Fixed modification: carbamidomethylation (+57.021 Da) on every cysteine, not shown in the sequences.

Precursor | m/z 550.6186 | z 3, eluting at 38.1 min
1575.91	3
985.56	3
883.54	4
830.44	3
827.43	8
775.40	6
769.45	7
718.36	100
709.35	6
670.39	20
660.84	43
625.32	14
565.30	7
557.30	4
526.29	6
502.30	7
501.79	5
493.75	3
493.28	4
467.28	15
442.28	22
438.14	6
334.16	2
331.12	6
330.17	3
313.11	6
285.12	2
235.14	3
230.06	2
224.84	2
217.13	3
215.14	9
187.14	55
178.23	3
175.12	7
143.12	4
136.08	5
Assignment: TLDASCPIVASFGRR (prob. 0.90)
Elemental formula: C70H116N22O22S
Share of listed intensity explained: 61%
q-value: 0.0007
Source protein: Dienelactone hydrolase (MSMEI_2383, I7G6M0)
Location: 143-157
Species: Mycolicibacterium smegmatis
Precursor neutral mass: 1648.834 Da
Residues the ladder does not order: T1-L2, S5-C6, P7-R14
Fragment matches: 175.12 is y1 | 187.14 is a2 | 215.14 is b2 | 330.17 is b3 | 493.28 is y9-NH3(2+) | 501.79 is y9(2+) | 625.32 is y11(2+) | 660.84 is y12(2+) | 709.35 is y13-H2O(2+) | 718.36 is y13(2+) | 985.56 is y9-NH3

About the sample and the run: The sample was prepared from Mycolicibacterium smegmatis. Recorded for this sample: material: cells; genotype: wild type (untagged); time: stationary phase (24 h); medium: Middlebrook 7H9 with 0.2% glycerol and 0.05% Tween 80; extract: anti-FLAG immunoprecipitation eluate. Proteins were digested with trypsin. MS2 spectra: HCD, acquired on Orbitrap Fusion Lumos.